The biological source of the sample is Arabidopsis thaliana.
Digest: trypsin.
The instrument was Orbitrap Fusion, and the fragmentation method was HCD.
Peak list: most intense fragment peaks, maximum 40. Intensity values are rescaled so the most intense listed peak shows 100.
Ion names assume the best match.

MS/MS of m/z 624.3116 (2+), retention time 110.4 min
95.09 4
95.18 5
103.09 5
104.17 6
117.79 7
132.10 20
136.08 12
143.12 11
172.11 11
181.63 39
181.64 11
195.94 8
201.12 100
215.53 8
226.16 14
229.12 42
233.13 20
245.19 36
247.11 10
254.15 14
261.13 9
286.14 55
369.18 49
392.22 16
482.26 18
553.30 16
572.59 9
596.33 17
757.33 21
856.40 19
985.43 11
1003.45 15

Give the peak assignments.
ion	m/z
y1	132.10
y2	245.19
y3	392.22
b2	229.12
b3	286.14
b7	757.33
b8	856.40
b9	1003.45
b9-H2O	985.43
a2	201.12
internal M(+15.99)L-CO	233.13
internal VM(+15.99)	247.11
internal M(+15.99)L	261.13

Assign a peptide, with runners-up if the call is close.
DLGINDEVM(+15.99)LL, probability 99%

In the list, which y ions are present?
y1, y2 and y3.

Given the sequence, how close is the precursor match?
Calculated m/z 624.3130 implies an error of -2.3 ppm.

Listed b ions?
b2, b3, b7, b8 and b9.

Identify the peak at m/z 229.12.
The ion at m/z 229.12 is b2, corresponding to the first 2 residues (DL), charge 1+.